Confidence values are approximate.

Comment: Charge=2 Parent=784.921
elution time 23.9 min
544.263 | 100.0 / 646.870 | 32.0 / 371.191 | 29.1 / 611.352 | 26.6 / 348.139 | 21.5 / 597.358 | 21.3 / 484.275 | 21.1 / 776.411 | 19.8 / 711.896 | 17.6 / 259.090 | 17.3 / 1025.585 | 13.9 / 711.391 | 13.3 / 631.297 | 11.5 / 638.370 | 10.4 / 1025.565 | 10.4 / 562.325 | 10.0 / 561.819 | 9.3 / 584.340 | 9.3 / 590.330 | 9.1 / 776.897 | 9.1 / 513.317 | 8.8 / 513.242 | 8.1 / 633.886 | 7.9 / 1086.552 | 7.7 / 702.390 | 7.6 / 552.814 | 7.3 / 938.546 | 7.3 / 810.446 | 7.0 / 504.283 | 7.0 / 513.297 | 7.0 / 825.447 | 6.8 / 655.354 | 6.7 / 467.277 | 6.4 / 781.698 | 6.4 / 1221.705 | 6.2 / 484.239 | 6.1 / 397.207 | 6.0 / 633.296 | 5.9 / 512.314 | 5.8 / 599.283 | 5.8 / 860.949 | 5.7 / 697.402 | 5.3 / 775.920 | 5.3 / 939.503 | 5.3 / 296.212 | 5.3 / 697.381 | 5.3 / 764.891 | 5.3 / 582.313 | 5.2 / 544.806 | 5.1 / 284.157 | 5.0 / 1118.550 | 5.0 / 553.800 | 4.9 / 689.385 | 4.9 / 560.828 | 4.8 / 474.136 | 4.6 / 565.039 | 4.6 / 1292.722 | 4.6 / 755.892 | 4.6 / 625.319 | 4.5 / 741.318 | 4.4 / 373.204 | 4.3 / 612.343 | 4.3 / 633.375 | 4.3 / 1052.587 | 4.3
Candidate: LQELQGRLSPVAEE
Posterior probability: 99%
Modified residues: none
Intensity explained: 64%
Bonds covered: 10 of 13
Source protein: Apolipoprotein A-I (Apoa1, Q00623)
Position in protein: 157-170
Order not fixed by the main ion series: L1-E3, G6-R7
Matched peaks: {"259.090": "y2-H2O", "348.139": "y3", "371.191": "b3", "397.207": "PVAE internal", "484.275": "b4", "504.283": "b9-H2O^2", "513.297": "b9^2", "544.263": "y5", "552.814": "b10-H2O^2", "561.819": "b10^2", "562.325": "b10^2+i", "584.340": "a5", "611.352": "b11^2", "612.343": "b5", "631.297": "y6", "646.870": "b12^2", "655.354": "y12-H2O^2", "702.390": "b13-H2O^2", "711.391": "b13^2", "711.896": "b13^2+i", "775.920": "prec-H2O^2", "776.411": "prec-NH3^2", "825.447": "b7", "938.546": "b8", "939.503": "y9-H2O", "1025.565": "b9", "1221.705": "b11", "1292.722": "b12"}

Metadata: Organism: Mus musculus. Sample conditions: material: plasma; extract: endogenous peptide extract. The peptides were not produced by a protease digestion step. Instrument | timsTOF HT.